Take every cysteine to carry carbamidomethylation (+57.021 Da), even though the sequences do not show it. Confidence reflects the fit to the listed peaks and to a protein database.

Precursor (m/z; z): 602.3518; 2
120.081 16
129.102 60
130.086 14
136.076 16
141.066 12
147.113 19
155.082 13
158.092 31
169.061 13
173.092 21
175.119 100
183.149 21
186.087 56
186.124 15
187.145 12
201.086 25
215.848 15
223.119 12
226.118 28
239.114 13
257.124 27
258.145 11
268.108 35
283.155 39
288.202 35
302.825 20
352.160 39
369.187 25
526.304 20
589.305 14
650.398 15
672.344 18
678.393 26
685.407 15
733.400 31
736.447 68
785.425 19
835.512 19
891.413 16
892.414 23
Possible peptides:
1. (+26)-EGRVPLHTLR [weak]
Observed mass: 1202.689 Da
Annotated peaks:
158.092  y1-17
175.119  y1
283.155  b5(2+)
288.202  y2
352.160  b3-17
369.187  b3
526.304  y4
650.398  a6
678.393  b6
736.447  y6
835.512  y7

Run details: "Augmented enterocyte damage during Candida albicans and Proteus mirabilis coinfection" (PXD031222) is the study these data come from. The study covers Candida albicans and Proteus mirabilis HI4320. Conditions of this sample: strain: HI4320; medium: KBM cell culture medium; treatment: none (unconditioned medium); time: 5 h. Proteins were proteolysed with trypsin. Instrument for these spectra: Q Exactive HF.